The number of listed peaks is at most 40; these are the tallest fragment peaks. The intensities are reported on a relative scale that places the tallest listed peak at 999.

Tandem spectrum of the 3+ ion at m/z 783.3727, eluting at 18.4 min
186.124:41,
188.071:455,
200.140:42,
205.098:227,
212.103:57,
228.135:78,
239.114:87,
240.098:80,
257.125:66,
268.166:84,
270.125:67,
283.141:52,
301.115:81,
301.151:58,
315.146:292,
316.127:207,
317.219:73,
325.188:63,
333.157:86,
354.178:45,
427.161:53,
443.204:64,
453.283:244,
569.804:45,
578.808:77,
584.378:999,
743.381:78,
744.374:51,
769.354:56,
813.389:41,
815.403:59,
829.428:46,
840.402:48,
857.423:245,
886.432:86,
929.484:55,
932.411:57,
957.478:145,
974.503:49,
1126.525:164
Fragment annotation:
  205.098 y(1)
  333.157 y(2)
  301.151 b(4)
  743.381 b(8)
  857.423 b(9)
  1126.525 b(12)
  813.389 b(17)(2+)
  315.146 y(2)-18
  316.127 y(2)-17
  443.204 y(3)-18
  283.141 b(4)-18
  354.178 b(5)-18
  840.402 b(9)-17
  769.354 b(16)-17(2+)
  829.428 a(9)
  301.115 internal AND
Candidate: AAGTATNRNPGN[+0.9840]KANDAYVQQW [0.80]
Precursor neutral mass: 2347.096 Da

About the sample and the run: The sample originates from Nitrospira moscoviensis. Sample details: strain: M-1; genome: NZ_CP011801.1; material: cells; medium: NOB mineral salts medium with nitrite; setting: membrane bioreactor, steady state; extract: membrane protein fraction (DDM solubilised). For digestion, chymotrypsin was used. Instrument of acquisition: Q Exactive.